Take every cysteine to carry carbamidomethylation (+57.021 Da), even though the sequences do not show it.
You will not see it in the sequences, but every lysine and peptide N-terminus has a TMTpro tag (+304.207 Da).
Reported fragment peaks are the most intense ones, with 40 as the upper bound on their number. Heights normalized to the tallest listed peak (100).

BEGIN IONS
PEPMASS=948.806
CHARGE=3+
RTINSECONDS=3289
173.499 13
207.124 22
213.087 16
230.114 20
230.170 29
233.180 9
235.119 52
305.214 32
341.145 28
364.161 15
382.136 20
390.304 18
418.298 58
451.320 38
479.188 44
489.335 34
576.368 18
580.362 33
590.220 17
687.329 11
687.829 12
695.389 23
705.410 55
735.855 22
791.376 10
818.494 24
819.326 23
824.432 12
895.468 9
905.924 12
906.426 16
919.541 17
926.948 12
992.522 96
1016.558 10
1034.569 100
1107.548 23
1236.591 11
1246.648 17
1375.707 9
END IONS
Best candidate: LASELTDPDQPHEDPAEDEK
Est. probability: 99%
Alternative assignments: none close
Mods: only the fixed ones; Elemental formula: C109[13C]14H192N26[15N]4O46; Matched intensity: 88%; Bond coverage: 18 of 19; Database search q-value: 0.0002; Measured neutral mass: 2843.396 Da; Order not shown by the fragments: P8-D9
Peak labels: 451.320 y1+ | 580.362 y2+ | 695.389 y3+ | 824.432 y4+ | 895.468 y5+ | 992.522 y6+ | 1107.548 y7+ | 1236.591 y8+ | 687.329 y9++ | 735.855 y10++ | 905.924 y13++ | 418.298 b1+ | 489.335 b2+ | 576.368 b3+ | 705.410 b4+ | 818.494 b5+ | 919.541 b6+ | 1034.569 b7+ | 1246.648 b9+ | 926.948 b14++ | 791.376 y11-NH3++ | 1016.558 b7-H2O+ | 390.304 a1+ | 207.124 internal PH-CO | 213.087 internal DP | 235.119 internal PH | 341.145 internal PDQ | 364.161 internal PHE | 382.136 internal HED | 479.188 internal PHED | 305.214 tag ion | 687.829 y9++ iso1 | 906.426 y13++ iso1

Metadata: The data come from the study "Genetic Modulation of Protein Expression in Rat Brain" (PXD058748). Sample from Rattus norvegicus. Sample details: material: whole brain. Enzyme: trypsin. Acquisition details: instrument Orbitrap Fusion, fragmentation HCD.